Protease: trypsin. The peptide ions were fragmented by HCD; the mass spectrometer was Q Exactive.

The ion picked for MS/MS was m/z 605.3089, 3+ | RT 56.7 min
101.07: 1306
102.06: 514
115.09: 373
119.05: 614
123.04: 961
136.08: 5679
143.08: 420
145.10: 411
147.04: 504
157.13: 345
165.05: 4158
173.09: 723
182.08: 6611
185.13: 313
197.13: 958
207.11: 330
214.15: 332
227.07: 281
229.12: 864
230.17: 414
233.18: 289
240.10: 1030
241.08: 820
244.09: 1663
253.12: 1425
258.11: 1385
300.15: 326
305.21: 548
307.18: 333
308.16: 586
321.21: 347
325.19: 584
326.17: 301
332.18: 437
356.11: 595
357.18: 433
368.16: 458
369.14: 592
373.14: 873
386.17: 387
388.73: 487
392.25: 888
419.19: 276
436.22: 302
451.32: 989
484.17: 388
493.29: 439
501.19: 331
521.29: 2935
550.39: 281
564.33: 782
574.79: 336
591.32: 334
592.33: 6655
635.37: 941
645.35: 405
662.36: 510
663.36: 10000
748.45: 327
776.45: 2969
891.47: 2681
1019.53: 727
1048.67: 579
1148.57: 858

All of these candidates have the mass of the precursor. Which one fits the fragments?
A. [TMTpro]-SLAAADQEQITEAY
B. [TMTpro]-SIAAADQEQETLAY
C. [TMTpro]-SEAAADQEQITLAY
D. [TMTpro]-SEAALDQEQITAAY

[TMTpro]-SEAALDQEQITAAY, choice D.

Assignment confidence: secure, 99%
Assignments:
* 182.08 = y1
* 253.12 = y2
* 392.25 = b1
* 521.29 = b2
* 592.33 = b3
* 663.36 = b4
* 776.45 = b5
* 891.47 = b6
* 1019.53 = b7
* 1148.57 = b8
* 645.35 = b4-H2O
* 493.29 = a2
* 564.33 = a3
* 635.37 = a4
* 748.45 = a5
* 115.09 = internal AA-CO
* 143.08 = internal AA
* 145.10 = internal TA-CO
* 157.13 = internal AL-CO
* 173.09 = internal TA
* 185.13 = internal AL
* 229.12 = internal LD
* 240.10 = internal QE-H2O
* 244.09 = internal DQ
* 258.11 = internal QE
* 300.15 = internal ALD
* 357.18 = internal LDQ
* 368.16 = internal QEQ-H2O
* 373.14 = internal DQE
* 386.17 = internal QEQ
* 501.19 = internal DQEQ
* 101.07 = Q immonium
* 102.06 = E immonium
* 136.08 = Y immonium
* 305.21 = intact tag